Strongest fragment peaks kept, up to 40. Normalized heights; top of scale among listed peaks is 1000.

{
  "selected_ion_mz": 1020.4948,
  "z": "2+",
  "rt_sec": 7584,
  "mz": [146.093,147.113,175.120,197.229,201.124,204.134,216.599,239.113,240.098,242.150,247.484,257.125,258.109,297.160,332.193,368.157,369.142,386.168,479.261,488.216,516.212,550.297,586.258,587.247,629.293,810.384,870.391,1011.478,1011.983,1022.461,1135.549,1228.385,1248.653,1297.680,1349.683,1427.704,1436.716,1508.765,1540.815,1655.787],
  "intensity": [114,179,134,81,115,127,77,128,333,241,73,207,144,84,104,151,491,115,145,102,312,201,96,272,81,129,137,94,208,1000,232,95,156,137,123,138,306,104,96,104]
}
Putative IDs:
- QQEFASTLLPDMEAFQGK, probability 0.99
Mods: none
Formula: C90H138N22O30S
Calculated monoisotopic mass: 2038.9670 Da
Share of listed intensity explained: 73%
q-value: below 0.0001
Protein match: DnaJ homolog subfamily C member 16 (Dnajc16, Q80TN4)
Protein's organism: Mus musculus
Explained peaks:
147.11 y1
204.13 y2
239.11 b2-H2O
240.10 b2-NH3
257.13 b2
258.11 QE internal
332.19 y3
368.16 b3-H2O
369.14 b3-NH3
386.17 b3
479.26 y4
516.21 b4-NH3
550.30 y5
586.26 b5-H2O
587.25 b5-NH3
810.38 y7
1011.48 precursor-H2O^2
1011.98 precursor-NH3^2
1022.46 y9
1135.55 y10
1248.65 y11
1349.68 y12
1436.72 y13

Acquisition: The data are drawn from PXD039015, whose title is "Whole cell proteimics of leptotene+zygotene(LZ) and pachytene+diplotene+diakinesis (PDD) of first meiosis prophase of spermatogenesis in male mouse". This sample is of Mus musculus origin. The digestion used trypsin. The instrument was Q Exactive Plus, and the fragmentation method was HCD.